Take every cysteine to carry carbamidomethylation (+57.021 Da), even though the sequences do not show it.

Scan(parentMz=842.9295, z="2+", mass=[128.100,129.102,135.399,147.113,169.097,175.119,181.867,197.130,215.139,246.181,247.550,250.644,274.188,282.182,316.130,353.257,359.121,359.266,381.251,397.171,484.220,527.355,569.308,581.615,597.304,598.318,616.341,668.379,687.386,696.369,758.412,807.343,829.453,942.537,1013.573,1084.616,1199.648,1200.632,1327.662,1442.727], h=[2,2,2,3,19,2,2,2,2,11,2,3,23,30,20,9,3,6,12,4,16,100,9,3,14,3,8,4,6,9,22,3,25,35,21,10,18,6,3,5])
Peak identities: [(175.119, "y1"), (215.139, "a2"), (274.188, "y2"), (359.121, "DGAD internal"), (397.171, "b4-18"), (616.341, "y6"), (687.386, "y7"), (758.412, "y8"), (829.453, "y9"), (942.537, "y10"), (1013.573, "y11"), (1084.616, "y12"), (1199.648, "y13"), (1442.727, "y16")]
ID: ELDGADAALAAAGLGDVR - confident
Chemical formula: C70H117N21O27 | Precursor error: +1.0 ppm | Matched intensity: 39% | Bonds covered: 11 of 17 | Protein's organism: Trichoplusia ni | Neutral mass: 1683.844 Da | Residues whose order the peaks leave open: E1-L2, D3-A5, G13-D16

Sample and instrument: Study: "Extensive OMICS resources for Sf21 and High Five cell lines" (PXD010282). The study's record names Spodoptera frugiperda and Trichoplusia ni. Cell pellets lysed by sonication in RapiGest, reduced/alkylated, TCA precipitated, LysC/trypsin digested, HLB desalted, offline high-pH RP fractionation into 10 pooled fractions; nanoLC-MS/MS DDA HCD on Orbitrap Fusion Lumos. Sample conditions: strain: High Five; material: cells; extract: tryptic peptides, high pH reversed-phase prefractionated; method: MaxQuant Andromeda peak list, HCD FTMS. Proteolysis: trypsin. The software merged each recognised isotope cluster into one peak at charge 1.